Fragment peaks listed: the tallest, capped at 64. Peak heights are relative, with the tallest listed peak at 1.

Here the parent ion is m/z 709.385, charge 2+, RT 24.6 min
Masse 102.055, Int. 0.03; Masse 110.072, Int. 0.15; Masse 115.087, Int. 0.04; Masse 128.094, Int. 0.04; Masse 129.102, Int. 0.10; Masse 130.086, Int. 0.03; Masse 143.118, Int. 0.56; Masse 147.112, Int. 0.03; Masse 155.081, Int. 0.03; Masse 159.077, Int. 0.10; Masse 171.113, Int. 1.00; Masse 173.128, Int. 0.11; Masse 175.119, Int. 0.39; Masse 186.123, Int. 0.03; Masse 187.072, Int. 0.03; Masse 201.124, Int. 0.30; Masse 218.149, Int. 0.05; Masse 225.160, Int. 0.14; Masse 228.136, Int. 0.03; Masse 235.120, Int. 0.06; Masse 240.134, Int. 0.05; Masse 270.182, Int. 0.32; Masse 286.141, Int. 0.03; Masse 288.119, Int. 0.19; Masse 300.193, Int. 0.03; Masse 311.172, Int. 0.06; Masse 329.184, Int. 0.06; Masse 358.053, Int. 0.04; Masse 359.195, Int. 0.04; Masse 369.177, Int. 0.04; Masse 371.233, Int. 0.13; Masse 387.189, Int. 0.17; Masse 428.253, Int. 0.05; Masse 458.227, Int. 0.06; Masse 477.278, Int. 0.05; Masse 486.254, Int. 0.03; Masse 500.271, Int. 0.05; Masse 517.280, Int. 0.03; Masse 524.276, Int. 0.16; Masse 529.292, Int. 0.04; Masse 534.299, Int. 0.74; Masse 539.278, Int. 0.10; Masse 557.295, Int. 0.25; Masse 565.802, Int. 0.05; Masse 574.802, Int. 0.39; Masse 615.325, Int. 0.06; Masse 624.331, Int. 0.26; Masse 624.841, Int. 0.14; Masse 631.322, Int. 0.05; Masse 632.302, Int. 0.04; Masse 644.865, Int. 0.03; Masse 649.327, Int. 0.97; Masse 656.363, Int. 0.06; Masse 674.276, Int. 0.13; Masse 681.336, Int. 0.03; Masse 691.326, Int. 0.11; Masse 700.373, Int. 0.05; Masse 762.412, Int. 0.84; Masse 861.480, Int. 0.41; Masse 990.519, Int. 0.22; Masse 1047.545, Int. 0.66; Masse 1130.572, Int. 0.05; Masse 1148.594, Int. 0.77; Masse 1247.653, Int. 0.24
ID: AVVTGEVLN[Deamidated]GSSKR (0.99)
Share of listed intensity explained: 85%
Bonds covered: 10 of 13
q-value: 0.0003
Species: Frankia alni
Measured neutral mass: 1416.755 Da
Fragment ions: 171.113 is b2, 649.327 is y6, 762.412 is y7, 1148.594 is y11, 534.299 is y5, 1047.545 is y10, 143.118 is a2, 861.480 is y8, 574.802 is y11 2+, 175.119 is y1, 270.182 is b3, 201.124 is VT internal, 624.331 is y12 2+, 557.295 is b6, 1247.653 is y12, 990.519 is y9, 288.119 is TGE internal, 387.189 is VTGE internal, 524.276 is y10 2+, 371.233 is b4, 173.128 is VT-CO internal, 539.278 is b6-H2O, 159.077 is TG internal, 615.325 is y12-H2O 2+, 656.363 is b7, 477.278 is y4, 428.253 is b5, 1130.572 is y11-H2O, 631.322 is y6-H2O, 632.302 is y6-NH3, 286.141 is GEV internal, 300.193 is VVT internal, 102.055 is Imm-E, 187.072 is GE internal

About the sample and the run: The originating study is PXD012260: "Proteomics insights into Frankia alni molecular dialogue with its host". Organism: Frankia alni ACN14a. Recorded for this sample: strain: ACN14a. Protease for the digest: trypsin. Spectrometer: Q Exactive.